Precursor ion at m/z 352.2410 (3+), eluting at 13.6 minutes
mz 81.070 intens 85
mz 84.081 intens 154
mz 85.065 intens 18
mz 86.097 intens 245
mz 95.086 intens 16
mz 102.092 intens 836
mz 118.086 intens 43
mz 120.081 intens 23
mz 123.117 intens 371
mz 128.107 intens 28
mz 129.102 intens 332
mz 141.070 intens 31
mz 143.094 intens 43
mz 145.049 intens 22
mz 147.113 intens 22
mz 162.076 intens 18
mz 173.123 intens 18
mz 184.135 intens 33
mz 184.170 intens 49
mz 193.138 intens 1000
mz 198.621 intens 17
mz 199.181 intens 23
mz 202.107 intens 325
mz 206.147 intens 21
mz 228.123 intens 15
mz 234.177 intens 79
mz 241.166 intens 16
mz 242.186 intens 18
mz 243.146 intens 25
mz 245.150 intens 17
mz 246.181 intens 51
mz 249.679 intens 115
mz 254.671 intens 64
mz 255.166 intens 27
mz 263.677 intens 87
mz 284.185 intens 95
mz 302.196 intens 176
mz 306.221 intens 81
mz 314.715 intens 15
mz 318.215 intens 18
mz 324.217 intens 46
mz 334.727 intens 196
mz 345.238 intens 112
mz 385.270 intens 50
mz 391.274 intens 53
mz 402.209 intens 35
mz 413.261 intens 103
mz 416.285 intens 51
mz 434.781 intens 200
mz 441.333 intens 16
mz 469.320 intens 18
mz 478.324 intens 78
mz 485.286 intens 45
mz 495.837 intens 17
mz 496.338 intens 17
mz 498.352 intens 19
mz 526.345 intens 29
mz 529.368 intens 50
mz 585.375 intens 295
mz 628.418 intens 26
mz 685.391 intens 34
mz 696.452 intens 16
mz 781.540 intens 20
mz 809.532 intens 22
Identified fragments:
86.10 Imm-L/I
84.08 Imm-K-NH3
413.26 b3
263.68 b4^2
254.67 b4-H2O^2
246.18 y2
416.29 y4
529.37 y5
385.27 a3
118.09 y1
526.35 b4
255.17 b4-NH3^2
809.53 b7
781.54 a7
498.35 a4
469.32 b8^2
198.62 b3-NH3^2
696.45 b6
ID: RQKLLGLKV - 90%
PTMs: none; Chemical formula: C48H91N15O11; Precursor mass error: -1.0 ppm; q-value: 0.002; Protein's organism: Homo sapiens; Neutral mass: 1053.701 Da

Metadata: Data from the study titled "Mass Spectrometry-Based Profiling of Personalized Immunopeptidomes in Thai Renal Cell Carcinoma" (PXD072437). Source organism: Homo sapiens. Recorded for this sample: material: kidney tumour tissue; clinical group: renal cell carcinoma; extract: HLA class I immunopeptides (W6/32 immunoprecipitation); fraction: 3. These peptides were analyzed without prior protease digestion. What were the spectra measured on? Q Exactive HF.